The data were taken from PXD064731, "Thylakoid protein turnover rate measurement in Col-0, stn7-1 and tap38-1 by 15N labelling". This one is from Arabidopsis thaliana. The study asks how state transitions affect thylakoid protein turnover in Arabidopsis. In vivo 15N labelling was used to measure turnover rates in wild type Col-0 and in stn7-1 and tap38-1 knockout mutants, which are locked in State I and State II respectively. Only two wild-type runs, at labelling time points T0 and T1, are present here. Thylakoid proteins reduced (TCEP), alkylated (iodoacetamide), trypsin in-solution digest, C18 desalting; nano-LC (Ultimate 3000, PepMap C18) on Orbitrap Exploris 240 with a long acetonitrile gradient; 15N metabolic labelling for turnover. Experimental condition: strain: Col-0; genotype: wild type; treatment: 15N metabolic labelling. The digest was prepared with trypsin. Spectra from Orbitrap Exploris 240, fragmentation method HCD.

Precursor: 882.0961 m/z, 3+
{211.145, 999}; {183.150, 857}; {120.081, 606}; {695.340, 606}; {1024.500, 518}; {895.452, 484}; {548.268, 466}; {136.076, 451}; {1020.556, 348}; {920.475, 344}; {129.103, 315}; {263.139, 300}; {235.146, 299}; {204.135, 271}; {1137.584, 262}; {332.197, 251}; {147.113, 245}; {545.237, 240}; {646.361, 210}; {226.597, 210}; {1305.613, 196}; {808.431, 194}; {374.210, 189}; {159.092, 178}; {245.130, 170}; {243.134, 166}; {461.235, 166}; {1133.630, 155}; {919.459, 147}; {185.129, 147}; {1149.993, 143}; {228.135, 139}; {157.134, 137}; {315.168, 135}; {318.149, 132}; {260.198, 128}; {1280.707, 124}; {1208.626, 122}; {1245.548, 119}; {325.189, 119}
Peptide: VYVGNLSWGVDDMALESLFSEQGK, 99%
Molecular formula: C118H178N28O39S; Theoretical neutral mass: 2643.2527 Da; Error: +5.2 ppm; Intensity explained: 64%; Cleavages seen: 15 of 23; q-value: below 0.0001; Observed mass: 2643.266 Da; Residues whose order the peaks leave open: V1-Y2, V3-L6, S7-W8, G9-D12
Peaks accounted for:
  120.081 F immonium
  129.103 y(1)-H2O
  136.076 Y immonium
  147.113 y(1)
  157.134 int(AL-CO)
  159.092 W immonium
  185.129 int(AL)
  204.135 y(2)
  228.135 int(NL)
  235.146 a(2)
  243.134 int(LE)
  245.130 b(2)-H2O
  263.139 b(2)
  315.168 y(3)-NH3
  332.197 y(3)
  461.235 y(4)
  548.268 y(5)
  646.361 b(6)
  695.340 y(6)
  808.431 y(7)
  895.452 y(8)
  919.459 b(8)
  1024.500 y(9)
  1137.584 y(10)
  1208.626 y(11)
  1305.613 b(12)